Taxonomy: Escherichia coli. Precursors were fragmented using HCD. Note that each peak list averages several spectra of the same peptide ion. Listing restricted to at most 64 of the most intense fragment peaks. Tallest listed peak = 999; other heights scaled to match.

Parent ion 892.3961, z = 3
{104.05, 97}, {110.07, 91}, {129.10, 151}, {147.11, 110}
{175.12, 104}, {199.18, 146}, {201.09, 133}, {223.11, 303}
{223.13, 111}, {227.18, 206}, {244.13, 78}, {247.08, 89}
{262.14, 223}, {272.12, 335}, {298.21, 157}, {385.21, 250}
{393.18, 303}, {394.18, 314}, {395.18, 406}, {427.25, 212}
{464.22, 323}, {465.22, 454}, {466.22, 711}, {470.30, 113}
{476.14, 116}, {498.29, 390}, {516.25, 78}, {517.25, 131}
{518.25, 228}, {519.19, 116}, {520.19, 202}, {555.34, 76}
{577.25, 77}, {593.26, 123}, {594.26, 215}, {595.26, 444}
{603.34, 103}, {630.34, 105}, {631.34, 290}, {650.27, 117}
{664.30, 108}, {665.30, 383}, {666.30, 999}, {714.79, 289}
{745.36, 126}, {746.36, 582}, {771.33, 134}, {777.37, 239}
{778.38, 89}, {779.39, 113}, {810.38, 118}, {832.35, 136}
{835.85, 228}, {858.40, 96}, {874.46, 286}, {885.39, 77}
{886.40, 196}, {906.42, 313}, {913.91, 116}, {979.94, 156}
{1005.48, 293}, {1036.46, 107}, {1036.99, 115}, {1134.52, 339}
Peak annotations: 175.12 is y1 +R | 777.37 is y6 | 906.42 is y7 +E | 1005.48 is y8 +V | 1134.52 is y9 +E | 858.40 is y14²⁺ | 979.94 is y16²⁺ +DQ | 1036.46 is y17²⁺ +I | 810.38 is y20³⁺ +NDK | 247.08 is b2 +MD | 476.14 is b4 +ND | 832.35 is b7 +KID | 650.27 is b11²⁺ | 714.79 is b12²⁺ +E | 771.33 is b13²⁺ +I | 835.85 is b14²⁺ +E | 885.39 is b15²⁺ +V | 913.91 is y15-NH3²⁺ | 886.40 is p-H2O³⁺ | 104.05 is imm M | 110.07 is imm H | 778.38 is y6 13C
Peptide matches:
* MDNDKIDQHSDEIEVESEEKER (99%)
Mods: none
Monoisotopic mass: 2674.1664 Da
Bond coverage: 13 of 21
Taxon: Escherichia coli